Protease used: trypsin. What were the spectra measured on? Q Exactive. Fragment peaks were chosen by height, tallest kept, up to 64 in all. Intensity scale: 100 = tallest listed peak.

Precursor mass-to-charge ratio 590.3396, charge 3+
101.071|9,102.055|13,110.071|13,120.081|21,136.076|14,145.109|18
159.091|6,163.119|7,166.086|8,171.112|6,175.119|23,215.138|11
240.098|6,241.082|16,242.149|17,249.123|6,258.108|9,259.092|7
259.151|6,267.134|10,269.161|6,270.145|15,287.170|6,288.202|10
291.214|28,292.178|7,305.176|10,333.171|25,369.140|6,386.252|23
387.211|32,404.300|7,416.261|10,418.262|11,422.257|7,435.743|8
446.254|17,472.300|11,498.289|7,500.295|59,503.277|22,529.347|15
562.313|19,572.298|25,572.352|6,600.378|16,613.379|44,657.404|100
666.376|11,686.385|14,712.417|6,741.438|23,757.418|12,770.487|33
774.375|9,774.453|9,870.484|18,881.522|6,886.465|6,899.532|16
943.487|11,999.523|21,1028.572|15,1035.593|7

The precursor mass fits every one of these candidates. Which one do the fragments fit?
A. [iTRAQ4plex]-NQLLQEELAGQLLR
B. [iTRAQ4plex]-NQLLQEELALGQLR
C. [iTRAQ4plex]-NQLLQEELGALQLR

Option C.

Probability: 99%
Ions assigned:
657.404 → y6
500.295 → b3
613.379 → b4
770.487 → y7
387.211 → b2
741.438 → b5
175.119 → y1
999.523 → b7
870.484 → b6
145.109 → cleaved tag
242.149 → int QL
899.532 → y8
241.082 → int EE-H2O
600.378 → y5
1028.572 → y9
529.347 → y4
102.055 → imm(E)
472.300 → a3
288.202 → y2
416.261 → y3
258.108 → int QE
101.071 → imm(Q)
259.092 → int EE
292.178 → y5-NH3^2+
259.151 → b1
881.522 → y8-H2O
240.098 → int QE-H2O
171.112 → int LG